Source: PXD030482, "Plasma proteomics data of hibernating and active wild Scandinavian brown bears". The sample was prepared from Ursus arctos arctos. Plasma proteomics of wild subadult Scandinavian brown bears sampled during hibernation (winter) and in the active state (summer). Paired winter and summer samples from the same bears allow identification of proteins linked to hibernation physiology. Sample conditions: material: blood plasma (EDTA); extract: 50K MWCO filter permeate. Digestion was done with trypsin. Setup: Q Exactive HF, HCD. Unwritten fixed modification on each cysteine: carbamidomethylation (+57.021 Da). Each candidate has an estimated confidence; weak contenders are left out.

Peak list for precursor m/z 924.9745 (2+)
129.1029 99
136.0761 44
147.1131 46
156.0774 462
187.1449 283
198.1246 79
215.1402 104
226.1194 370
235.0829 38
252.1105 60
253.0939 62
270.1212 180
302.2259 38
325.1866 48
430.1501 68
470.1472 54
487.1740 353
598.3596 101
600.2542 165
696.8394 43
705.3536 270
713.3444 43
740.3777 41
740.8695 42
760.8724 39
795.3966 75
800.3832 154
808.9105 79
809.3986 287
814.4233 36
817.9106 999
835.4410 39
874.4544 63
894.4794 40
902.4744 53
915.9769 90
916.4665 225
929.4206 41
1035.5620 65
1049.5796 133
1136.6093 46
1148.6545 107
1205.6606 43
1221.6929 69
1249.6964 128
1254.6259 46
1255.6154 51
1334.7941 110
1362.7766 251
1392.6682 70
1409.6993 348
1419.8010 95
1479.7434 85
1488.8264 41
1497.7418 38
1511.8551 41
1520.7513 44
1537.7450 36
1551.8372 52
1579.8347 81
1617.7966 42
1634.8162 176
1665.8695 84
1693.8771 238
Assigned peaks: y1 (156.08), y2 (270.12), y3 (430.15), y4 (487.17), y5 (600.25), y6 (713.34), y7 (800.38), y8 (929.42), y12 (1409.70), y12++ (705.35), y14 (1634.82), y14++ (817.91), y15++ (874.45), b2 (215.14), b9 (1049.58), b10 (1136.61), b11 (1249.70), b12 (1362.78), b13 (1419.80), b14 (1579.83), b15 (1693.88), y2-H2O (252.11), y2-NH3 (253.09), y4-NH3 (470.15), y12-NH3 (1392.67), y12-NH3++ (696.84), y13-NH3++ (760.87), y14-NH3 (1617.80), y14-H2O++ (808.91), y14-NH3++ (809.40), a2 (187.14), a11 (1221.69), a12 (1334.79), a14 (1551.84), prec-H2O++ (915.98), prec-NH3++ (916.47), internal PQ-CO (198.12), internal PQ (226.12)
Proposed sequence: TLPQPQRVESLLGCNH
Confidence in the match: 0.99
Modifications: only the fixed ones | Molecular formula: C78H129N25O25S | Calculated mass: 1847.9312 Da | Explained intensity: 82% | Bonds covered: 11 of 15 | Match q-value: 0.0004 | Residues the ladder does not order: P3-Q4, P5-V8